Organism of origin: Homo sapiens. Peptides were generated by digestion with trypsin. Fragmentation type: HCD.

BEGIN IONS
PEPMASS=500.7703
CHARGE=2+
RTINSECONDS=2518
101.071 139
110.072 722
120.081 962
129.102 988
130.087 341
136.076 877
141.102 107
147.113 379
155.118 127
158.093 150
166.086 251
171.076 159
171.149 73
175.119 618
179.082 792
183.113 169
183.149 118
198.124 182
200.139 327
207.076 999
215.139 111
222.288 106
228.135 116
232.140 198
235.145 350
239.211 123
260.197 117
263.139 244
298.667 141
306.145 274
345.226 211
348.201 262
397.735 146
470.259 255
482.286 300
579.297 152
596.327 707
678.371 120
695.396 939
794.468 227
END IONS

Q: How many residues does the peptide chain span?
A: Residues: 8.

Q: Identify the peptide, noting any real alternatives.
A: [+43.0058]-YVVNHLGR
Chance of being right: 99%

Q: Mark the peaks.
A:
110.07,H immonium
136.08,Y immonium
158.09,y1-NH3
175.12,y1
179.08,a1
207.08,b1
232.14,y2
298.67,y5++
306.15,b2
345.23,y3
348.20,y6++
397.74,y7++
482.29,y4
579.30,y5-NH3
596.33,y5
678.37,y6-NH3
695.40,y6
794.47,y7

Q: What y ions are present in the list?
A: y1, y2, y3, y4, y5, y6 and y7.